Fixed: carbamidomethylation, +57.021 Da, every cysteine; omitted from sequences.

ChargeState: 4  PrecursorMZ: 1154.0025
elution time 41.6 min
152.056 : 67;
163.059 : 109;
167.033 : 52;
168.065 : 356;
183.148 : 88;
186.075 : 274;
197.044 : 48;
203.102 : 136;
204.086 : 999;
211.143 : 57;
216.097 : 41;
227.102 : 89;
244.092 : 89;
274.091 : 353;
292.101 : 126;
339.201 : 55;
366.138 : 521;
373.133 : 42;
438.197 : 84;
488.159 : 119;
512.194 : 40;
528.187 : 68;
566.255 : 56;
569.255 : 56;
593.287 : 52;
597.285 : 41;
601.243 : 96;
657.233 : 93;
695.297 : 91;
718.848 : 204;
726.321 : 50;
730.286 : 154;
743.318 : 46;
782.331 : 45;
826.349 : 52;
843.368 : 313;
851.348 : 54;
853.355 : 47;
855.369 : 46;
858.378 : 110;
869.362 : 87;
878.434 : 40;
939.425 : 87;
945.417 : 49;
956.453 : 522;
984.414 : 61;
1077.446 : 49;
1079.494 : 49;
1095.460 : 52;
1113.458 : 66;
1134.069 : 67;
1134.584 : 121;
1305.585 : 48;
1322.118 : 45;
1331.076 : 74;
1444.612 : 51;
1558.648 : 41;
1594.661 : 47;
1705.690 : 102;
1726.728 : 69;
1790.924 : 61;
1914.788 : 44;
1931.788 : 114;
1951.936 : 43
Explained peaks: 203.102 -> y2+ | 858.378 -> y8+ | 945.417 -> y9+ | 1726.728 -> y16+ | 244.092 -> b2+ | 373.133 -> b3+ | 488.159 -> b4+ | 601.243 -> b5+ | 730.286 -> b6+ | 843.368 -> b7+ | 956.453 -> b8+ | 743.318 -> y7-H2O+ | 826.349 -> b7-NH3+ | 939.425 -> b8-NH3+ | 216.097 -> a2+ | 339.201 -> internal PIQ | 438.197 -> internal PPQD | 566.255 -> internal PPQDQ | 569.255 -> internal PIEND | 597.285 -> internal PIQEE | 695.297 -> internal PPQDQE | 726.321 -> internal PIQEEE
Best match: NEEDIEIIPIQEEEEEETETNFPEPPQDQESSPIENDSSP - highly likely, 90%
Precursor mass error: +0.5 ppm | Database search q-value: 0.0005 | Precursor neutral mass: 4611.981 Da | Residues the ladder does not order: N1-E2, P9-E24, P25-S31, P33-S38, S39-P40

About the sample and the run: Proteins digested either in solution (ISD) or by protein aggregation capture (PAC); optional plasma pretreatments coded SMSC and RPR; LC-MS/MS proteomics. The digestion used trypsin. Frag. method: HCD.